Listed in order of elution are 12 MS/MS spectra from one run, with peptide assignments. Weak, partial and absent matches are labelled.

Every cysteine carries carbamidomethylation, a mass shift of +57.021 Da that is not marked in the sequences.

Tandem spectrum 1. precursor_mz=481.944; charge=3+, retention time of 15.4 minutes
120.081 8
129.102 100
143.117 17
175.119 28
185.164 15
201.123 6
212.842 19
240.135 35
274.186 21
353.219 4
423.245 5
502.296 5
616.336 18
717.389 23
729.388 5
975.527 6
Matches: {"EKIVEKTNVEVR": "99%"}
Modified residues: none | Formula: C62H110N18O21
Fragment matches:
- 175.119: y1
- 240.135: b2-H2O
- 274.186: y2
- 353.219: b3-H2O
- 423.245: y7²⁺
- 502.296: y4
- 616.336: y5
- 717.389: y6

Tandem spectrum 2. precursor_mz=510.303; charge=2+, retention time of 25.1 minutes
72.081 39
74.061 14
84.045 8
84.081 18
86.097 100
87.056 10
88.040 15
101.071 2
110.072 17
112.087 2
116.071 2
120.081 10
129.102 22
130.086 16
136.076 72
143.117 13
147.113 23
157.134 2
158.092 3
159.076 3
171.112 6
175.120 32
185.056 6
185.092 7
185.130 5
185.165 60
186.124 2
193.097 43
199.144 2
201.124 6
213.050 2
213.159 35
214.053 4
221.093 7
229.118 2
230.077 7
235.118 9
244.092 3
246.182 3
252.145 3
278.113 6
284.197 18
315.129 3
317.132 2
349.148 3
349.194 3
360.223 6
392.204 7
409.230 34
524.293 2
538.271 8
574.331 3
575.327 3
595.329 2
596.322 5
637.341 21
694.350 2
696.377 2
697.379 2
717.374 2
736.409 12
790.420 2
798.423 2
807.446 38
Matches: {"VIAVVEPHR": "95%"}
Modified residues: none | Formula: C46H78N14O12
Fragment matches:
- 72.081: immonium V
- 84.045: immonium E-H2O
- 86.097: immonium L/I
- 110.072: immonium H
- 112.087: immonium R-NH3
- 143.117: AV-CO internal
- 157.134: IA-CO internal
- 158.092: y1-NH3
- 171.112: AV internal
- 175.120: y1
- 185.130: IA internal
- 185.165: a2
- 199.144: VV internal
- 201.124: VE-CO internal
- 213.159: b2
- 229.118: VE internal
- 235.118: PH internal
- 284.197: b3
- 392.204: y3-NH3
- 409.230: y3
- 538.271: y4
- 637.341: y5
- 736.409: y6
- 790.420: y7-NH3
- 807.446: y7

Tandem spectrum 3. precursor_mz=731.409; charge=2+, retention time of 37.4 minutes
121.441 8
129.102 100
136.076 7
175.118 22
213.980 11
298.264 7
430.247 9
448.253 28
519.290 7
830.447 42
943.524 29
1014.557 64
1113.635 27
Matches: {"GYKVAIVGATGNVGR": "90%"}
Modified residues: none | Formula: C64H108N20O19
Fragment matches:
- 136.076: immonium Y
- 175.118: y1
- 430.247: b4-H2O
- 448.253: b4
- 519.290: b5
- 830.447: y9
- 943.524: y10
- 1014.557: y11
- 1113.635: y12

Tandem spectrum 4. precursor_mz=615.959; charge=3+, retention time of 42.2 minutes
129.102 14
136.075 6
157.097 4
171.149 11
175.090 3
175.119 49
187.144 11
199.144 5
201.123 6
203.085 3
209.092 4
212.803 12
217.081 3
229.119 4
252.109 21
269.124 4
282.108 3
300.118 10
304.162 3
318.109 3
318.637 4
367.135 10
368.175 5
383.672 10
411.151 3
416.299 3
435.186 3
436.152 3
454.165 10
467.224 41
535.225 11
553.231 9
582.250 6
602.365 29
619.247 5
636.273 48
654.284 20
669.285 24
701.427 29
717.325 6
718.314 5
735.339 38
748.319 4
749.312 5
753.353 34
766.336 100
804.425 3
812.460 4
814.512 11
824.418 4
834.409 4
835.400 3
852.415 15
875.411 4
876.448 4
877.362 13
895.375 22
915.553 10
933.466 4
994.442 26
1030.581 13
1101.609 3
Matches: unknown

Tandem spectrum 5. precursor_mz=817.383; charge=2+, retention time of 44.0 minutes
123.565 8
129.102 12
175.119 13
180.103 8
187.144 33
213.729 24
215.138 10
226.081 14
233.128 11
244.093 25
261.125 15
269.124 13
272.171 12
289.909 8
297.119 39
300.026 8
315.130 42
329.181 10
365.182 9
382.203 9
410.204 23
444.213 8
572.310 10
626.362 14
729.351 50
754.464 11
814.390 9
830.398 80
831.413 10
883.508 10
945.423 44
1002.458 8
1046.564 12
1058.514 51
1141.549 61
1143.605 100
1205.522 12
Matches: not identified

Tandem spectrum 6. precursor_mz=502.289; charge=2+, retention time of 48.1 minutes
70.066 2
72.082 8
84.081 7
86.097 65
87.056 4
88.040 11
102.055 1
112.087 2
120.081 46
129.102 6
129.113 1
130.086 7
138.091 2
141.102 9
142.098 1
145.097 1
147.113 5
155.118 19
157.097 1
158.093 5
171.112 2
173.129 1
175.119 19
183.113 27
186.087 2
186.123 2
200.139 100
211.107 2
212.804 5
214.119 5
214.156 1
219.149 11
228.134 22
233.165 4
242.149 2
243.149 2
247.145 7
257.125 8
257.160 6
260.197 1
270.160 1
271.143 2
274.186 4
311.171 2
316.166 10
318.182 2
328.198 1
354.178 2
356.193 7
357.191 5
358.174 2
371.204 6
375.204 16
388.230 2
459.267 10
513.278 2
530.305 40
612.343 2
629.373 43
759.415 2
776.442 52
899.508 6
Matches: no confident match

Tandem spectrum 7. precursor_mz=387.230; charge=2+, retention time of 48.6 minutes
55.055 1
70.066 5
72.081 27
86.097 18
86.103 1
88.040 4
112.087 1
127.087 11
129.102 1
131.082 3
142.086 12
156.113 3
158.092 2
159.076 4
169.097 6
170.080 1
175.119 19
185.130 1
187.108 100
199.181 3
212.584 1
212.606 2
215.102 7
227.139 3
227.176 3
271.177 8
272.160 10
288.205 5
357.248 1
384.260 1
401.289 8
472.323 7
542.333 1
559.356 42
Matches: {"DVSALIR": "90%"}
Modified residues: none | Formula: C33H60N10O11
Fragment matches:
- 72.081: immonium V
- 86.097: immonium L/I
- 88.040: a1
- 112.087: immonium R-NH3
- 131.082: SA-CO internal
- 158.092: y1-NH3
- 159.076: SA internal
- 175.119: y1
- 185.130: AL internal
- 187.108: a2
- 199.181: LI-CO internal
- 215.102: b2
- 227.176: LI internal
- 271.177: y2-NH3
- 272.160: SAL internal
- 288.205: y2
- 384.260: y3-NH3
- 401.289: y3
- 472.323: y4
- 542.333: y5-NH3
- 559.356: y5

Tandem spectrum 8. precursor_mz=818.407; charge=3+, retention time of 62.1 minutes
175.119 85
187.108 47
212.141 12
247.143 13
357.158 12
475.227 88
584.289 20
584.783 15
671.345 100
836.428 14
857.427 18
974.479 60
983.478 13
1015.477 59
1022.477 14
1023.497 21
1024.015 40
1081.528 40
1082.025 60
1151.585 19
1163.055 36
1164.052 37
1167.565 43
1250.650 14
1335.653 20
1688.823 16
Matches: {"KYDVSFSLGDGLRPGSIADANDR": "90%"}
Modified residues: none | Formula: C105H165N31O37
Fragment matches:
- 175.119: y1
- 187.108: VS internal
- 475.227: y4
- 671.345: y13²⁺
- 857.427: y17²⁺
- 974.479: y19²⁺
- 1015.477: y10
- 1024.015: y20²⁺
- 1081.528: y21²⁺
- 1082.025: y21²⁺ isotope
- 1163.055: y22²⁺

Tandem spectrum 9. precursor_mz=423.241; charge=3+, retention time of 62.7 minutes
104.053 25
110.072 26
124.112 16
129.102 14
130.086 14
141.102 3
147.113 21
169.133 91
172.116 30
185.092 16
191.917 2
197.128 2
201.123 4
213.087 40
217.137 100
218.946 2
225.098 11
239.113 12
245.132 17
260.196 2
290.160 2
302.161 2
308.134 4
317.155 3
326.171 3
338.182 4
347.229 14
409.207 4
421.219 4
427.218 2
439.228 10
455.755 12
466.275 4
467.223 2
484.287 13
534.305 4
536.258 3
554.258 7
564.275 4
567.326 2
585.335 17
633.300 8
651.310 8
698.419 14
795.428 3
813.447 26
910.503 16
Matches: none found

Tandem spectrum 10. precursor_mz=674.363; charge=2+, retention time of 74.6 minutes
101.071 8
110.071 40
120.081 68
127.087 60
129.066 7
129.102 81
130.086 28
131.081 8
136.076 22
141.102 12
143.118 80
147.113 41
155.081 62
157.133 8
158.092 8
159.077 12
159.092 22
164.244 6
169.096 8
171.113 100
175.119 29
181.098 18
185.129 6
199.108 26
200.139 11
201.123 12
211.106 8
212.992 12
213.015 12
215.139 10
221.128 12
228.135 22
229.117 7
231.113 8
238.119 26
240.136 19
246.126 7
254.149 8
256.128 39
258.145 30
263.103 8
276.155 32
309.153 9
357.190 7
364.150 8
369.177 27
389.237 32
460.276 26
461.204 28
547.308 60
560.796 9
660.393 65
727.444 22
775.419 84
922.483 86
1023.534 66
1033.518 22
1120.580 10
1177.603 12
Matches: no peptide assigned

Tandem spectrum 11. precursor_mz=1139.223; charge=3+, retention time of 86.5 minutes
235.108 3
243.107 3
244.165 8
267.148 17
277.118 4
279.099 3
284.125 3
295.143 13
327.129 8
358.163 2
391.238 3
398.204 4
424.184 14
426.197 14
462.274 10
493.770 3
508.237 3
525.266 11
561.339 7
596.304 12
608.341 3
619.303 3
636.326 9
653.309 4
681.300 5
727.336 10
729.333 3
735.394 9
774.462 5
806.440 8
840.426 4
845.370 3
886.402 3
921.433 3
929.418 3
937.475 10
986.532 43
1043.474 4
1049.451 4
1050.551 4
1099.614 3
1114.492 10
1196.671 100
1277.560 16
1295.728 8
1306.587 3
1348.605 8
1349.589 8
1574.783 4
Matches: none found

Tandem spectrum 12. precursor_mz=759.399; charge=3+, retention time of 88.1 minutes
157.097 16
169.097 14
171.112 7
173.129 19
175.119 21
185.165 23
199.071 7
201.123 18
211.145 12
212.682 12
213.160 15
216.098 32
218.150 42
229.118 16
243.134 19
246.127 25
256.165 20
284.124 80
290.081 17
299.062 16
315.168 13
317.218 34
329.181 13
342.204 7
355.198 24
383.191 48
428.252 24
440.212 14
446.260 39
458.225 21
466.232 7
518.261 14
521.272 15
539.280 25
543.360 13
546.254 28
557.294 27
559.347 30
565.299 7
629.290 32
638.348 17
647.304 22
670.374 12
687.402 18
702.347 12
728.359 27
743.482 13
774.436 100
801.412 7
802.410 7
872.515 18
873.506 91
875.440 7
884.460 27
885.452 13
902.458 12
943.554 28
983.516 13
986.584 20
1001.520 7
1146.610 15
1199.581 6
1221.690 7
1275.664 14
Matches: none found

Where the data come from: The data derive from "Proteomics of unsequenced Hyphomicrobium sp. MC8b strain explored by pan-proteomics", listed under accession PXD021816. Sample from Hyphomicrobium sp. MC8b. Cell pellets lysed in LDS buffer with bead beating; short SDS-PAGE, single gel band in-gel trypsin digestion; nanoLC C18 90-min gradient on Q Exactive HF, Top20 data-dependent HCD, label-free quantification. Conditions of this sample: strain: MC8b; material: cells; medium: mineral minimal medium; time: exponential phase; genome: PRJEB40967. Proteins were subjected to digestion with trypsin. The instrument was Q Exactive HF.